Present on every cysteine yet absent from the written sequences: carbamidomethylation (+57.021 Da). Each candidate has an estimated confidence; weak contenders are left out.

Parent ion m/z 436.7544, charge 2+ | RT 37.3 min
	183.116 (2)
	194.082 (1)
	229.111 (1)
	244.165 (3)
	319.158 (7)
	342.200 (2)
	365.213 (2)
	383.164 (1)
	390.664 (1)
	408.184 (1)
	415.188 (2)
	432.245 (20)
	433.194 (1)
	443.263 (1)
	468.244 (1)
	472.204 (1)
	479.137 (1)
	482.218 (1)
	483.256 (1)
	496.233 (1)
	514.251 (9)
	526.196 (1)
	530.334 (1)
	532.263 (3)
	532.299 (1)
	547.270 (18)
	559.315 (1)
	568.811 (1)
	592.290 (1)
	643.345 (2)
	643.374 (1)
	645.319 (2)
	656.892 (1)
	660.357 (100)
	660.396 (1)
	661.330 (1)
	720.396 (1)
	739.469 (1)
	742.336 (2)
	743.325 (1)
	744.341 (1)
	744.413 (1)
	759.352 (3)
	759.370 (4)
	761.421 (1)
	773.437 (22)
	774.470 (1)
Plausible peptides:
1. VILDLGDK, very strong
Molecular formula: C39H69N9O13
Monoisotopic mass: 871.5015 Da
Precursor mass error: -8.3 ppm
Explained intensity: 71%
Bonds covered: 5 of 7
Species: Candidatus Lokiarchaeum
Ion assignments: 319.158 y3 | 432.245 y4 | 547.270 y5 | 660.357 y6 | 773.437 y7 | 342.200 int ILD

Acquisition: Derived from Candidatus Lokiarchaeum ossiferum. Experimental condition: material: formaldehyde-crosslinked cell lysate; treatment: anti-Lokiactin antibody pull-down; extract: immunoprecipitation, on-bead digest. Protein cleavage by trypsin. The experiment used timsTOF HT as its mass spectrometer.